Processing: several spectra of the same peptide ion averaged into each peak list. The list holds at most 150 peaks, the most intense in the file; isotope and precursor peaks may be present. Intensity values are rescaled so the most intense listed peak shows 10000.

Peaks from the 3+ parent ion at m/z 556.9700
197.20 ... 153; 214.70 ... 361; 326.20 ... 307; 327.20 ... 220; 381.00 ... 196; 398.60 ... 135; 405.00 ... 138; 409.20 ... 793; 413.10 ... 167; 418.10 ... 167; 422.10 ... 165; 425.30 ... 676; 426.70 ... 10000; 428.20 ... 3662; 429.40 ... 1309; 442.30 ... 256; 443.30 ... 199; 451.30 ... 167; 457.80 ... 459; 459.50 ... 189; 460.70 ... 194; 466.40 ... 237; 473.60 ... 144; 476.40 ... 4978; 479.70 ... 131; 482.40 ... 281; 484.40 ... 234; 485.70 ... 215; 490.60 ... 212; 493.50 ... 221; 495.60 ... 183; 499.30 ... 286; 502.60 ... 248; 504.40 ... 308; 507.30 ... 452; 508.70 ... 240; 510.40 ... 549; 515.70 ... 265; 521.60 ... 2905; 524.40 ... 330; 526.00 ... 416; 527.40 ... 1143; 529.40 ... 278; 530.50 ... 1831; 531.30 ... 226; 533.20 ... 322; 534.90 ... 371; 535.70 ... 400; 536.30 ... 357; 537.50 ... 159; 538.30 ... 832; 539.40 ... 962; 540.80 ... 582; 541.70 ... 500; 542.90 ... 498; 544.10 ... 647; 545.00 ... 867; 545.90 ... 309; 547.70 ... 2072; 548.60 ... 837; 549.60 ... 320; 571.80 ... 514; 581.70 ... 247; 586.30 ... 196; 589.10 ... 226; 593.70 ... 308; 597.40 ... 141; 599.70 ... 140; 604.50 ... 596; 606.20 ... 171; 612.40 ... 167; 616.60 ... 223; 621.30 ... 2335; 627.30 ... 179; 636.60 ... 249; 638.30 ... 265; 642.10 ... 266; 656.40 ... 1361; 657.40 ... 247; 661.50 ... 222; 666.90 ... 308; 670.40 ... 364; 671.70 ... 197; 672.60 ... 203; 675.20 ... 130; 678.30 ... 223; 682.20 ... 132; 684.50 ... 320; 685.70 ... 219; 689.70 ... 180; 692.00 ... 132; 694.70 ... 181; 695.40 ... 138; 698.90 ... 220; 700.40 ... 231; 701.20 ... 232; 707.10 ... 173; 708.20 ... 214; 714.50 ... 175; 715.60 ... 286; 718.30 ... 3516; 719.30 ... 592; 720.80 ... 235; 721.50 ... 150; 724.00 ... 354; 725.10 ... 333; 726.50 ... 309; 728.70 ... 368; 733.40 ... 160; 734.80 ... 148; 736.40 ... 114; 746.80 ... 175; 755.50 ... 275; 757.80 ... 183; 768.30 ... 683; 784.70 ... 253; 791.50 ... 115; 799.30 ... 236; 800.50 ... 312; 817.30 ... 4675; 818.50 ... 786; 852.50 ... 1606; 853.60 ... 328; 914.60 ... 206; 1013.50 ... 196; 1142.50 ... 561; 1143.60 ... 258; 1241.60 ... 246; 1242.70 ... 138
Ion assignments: 428.20 y4, 527.40 y5, 656.40 y6, 755.50 y7, 852.50 y8, 426.70 y8^2+, 476.40 y9^2+, 718.30 b6, 817.30 b7, 914.60 b8, 1142.50 b10, 1241.60 b11, 621.30 b11^2+, 429.40 y4 13C, 657.40 y6 13C, 719.30 b6 13C, 853.60 y8 13C, 1143.60 b10 13C, 1242.70 b11 13C
ID: AFEQEIVPVEVPVGR - very strong
Modified residues: none; Calculated monoisotopic mass: 1667.8883 Da; Intensity explained: 49%; Bond coverage: 6 of 14; Protein's organism: Schizosaccharomyces pombe

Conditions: The sample comes from Schizosaccharomyces pombe. The technique used to fragment the peptides was CID. Low-resolution MS/MS; allow 0.5 m/z on fragment masses.